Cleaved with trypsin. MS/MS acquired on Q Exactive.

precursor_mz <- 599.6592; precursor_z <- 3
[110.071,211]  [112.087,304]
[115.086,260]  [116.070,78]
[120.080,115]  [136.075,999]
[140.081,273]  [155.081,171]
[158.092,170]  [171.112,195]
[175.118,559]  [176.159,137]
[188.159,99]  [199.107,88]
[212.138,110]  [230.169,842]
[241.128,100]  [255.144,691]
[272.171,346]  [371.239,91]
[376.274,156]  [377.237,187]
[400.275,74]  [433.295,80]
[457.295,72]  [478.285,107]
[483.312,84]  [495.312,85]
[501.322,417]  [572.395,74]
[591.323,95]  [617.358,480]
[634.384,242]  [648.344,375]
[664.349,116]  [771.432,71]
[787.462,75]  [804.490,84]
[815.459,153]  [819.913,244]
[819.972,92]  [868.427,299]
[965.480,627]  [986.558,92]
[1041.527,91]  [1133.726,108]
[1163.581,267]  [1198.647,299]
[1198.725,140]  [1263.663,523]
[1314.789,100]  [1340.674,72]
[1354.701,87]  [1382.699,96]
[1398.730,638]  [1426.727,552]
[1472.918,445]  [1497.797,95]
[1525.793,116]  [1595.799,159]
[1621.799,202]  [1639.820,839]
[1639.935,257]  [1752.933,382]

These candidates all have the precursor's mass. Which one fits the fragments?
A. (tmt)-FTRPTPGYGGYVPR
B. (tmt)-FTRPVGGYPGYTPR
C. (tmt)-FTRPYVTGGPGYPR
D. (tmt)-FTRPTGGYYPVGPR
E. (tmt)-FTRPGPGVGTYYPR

A. The b and y ions that match come to 15 for A, 7 for B, 7 for C, 8 for D and 7 for E.

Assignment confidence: secure
Labelled peaks: y1 at 175.118 | y2 at 272.171 | y3 at 371.239 | y5 at 591.323 | y6 at 648.344 | y8 at 868.427 | y9 at 965.480 | y11 at 1163.581 | b1 at 377.237 | b2 at 478.285 | b3 at 634.384 | b7 at 986.558 | b10 at 1263.663 | b11 at 1426.727 | b12 at 1525.793 | y1-NH3 at 158.092 | y2-NH3 at 255.144 | b3-NH3 at 617.358 | b5-NH3 at 815.459 | a11 at 1398.730 | a12 at 1497.797 | internal-PG at 155.081 | internal-PT-CO at 171.112 | internal-PT at 199.107 | Imm-R-NH3 at 112.087 | Imm-F at 120.080 | Imm-Y at 136.075 | tag ion at 230.169